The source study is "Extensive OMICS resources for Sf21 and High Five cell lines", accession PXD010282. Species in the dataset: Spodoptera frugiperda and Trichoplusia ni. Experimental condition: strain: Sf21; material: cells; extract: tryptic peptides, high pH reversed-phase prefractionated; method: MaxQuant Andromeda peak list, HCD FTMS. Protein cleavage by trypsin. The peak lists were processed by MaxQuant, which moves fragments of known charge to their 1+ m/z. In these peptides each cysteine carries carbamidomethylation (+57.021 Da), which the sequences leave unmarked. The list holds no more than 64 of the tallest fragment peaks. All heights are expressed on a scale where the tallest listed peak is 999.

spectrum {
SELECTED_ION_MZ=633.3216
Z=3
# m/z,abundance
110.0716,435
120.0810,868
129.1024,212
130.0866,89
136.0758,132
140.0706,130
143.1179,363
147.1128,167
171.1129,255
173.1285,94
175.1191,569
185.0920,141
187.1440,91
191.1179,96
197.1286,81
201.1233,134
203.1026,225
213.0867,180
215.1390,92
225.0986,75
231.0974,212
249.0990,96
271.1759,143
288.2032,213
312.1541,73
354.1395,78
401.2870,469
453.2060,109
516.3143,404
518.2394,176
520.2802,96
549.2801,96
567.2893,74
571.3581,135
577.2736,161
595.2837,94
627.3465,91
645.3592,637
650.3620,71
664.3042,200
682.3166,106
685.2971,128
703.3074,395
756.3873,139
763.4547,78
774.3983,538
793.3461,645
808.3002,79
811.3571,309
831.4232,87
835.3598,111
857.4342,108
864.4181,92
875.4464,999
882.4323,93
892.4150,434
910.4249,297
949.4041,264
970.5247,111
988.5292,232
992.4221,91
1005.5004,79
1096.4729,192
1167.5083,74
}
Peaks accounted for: {"110.0716": "Imm-H", "173.1285": "internal-TV-CO", "175.1191": "y1+", "187.1440": "internal-LT-CO", "197.1286": "internal-LT-H2O", "201.1233": "internal-TV", "203.1026": "a2+", "213.0867": "b2-H2O+", "215.1390": "internal-LT", "225.0986": "internal-HS", "231.0974": "b2+", "271.1759": "y2-NH3+", "288.2032": "y2+", "312.1541": "b3-H2O+", "354.1395": "internal-HSE", "401.2870": "y3+", "453.2060": "internal-HSEV", "516.3143": "y4+", "567.2893": "a5+", "577.2736": "b5-H2O+", "595.2837": "b5+", "627.3465": "y5-H2O+", "645.3592": "y5+", "664.3042": "b6-H2O+", "682.3166": "b6+", "756.3873": "y6-H2O+", "774.3983": "y6+", "793.3461": "b7-H2O+", "811.3571": "b7+", "857.4342": "y7-H2O+", "875.4464": "y7+", "882.4323": "a8+", "892.4150": "b8-H2O+", "910.4249": "b8+", "970.5247": "y8-H2O+", "988.5292": "y8+", "1005.5004": "b9-H2O+"}
Potential peptides: {"ETVQHSEVLTEEDIIR": "99%"}
Mods: none
Mass error: +0.0 ppm
Bonds covered: 12 of 15
Measured neutral mass: 1896.943 Da